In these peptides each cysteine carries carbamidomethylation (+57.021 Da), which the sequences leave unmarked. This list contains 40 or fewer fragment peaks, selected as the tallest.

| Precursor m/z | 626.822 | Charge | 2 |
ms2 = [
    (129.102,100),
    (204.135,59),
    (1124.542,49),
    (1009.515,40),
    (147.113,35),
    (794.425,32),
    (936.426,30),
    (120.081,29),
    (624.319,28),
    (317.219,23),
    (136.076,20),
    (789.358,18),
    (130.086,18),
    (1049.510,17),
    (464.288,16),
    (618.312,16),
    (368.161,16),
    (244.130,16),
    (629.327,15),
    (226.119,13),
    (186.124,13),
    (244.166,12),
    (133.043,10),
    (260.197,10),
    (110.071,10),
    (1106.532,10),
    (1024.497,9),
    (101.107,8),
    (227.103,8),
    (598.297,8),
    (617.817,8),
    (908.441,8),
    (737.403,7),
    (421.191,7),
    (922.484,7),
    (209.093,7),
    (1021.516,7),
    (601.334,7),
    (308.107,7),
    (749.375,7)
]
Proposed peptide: KDSQGICFLGK [confident, 99%]
Mods: only the fixed ones; Formula: C54H89N15O17S; Monoisotopic mass: 1251.6282 Da
Annotation:
mz,ion
147.11,y1
204.14,y2
317.22,y3
464.29,y4
624.32,y5
737.40,y6
794.43,y7
922.48,y8
1009.52,y9
1124.54,y10
244.13,b2
629.33,b6
789.36,b7
936.43,b8
1049.51,b9
1106.53,b10
129.10,y1-H2O
130.09,y1-NH3
186.12,y2-H2O
226.12,b2-H2O
227.10,b2-NH3
101.11,a1
601.33,a6
908.44,a8
1021.52,a9
617.82,prec-H2O 2+
618.31,prec-NH3 2+
308.11,internal-CF
421.19,internal-ICF
120.08,immonium F
133.04,immonium C(cam)

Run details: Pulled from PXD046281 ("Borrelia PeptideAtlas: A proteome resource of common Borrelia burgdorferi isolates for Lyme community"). The sample comes from Borreliella burgdorferi. Conditions of this sample: run type: fraction series; strain: B31-5A4; extract: total proteome, high pH reversed-phase fractionation; fraction: fraction 7.